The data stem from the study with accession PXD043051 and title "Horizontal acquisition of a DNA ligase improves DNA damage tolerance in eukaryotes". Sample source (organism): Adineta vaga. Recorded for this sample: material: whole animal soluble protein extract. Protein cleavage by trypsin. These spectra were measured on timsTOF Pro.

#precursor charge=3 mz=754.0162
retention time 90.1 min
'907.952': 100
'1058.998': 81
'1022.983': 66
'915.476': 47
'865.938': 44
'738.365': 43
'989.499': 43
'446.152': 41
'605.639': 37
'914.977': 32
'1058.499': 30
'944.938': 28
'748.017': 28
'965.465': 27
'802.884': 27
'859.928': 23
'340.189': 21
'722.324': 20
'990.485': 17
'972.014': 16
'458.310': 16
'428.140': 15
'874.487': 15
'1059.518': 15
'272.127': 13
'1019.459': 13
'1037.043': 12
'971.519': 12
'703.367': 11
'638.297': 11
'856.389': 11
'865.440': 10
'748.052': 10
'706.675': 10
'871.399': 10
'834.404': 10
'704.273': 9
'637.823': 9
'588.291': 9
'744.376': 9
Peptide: GSADDPIESIQKYEEEFFR (99%)
Modifications: none
Chemical formula: C100H146N24O36
Calculated mass: 2259.0332 Da
Precursor error: -2.8 ppm
Explained intensity: 43%
Bond coverage: 9 of 18
Precursor neutral mass: 2259.027 Da
Ion assignments: [(907.95, "y14++"), (1022.98, "y16++"), (738.37, "y11++"), (446.15, "b5"), (1058.50, "y17++"), (748.02, "prec-H2O+++"), (965.47, "y15++"), (802.88, "y12++"), (340.19, "int PIE"), (428.14, "b5-H2O"), (1019.46, "y7"), (638.30, "y9++"), (856.39, "y6")]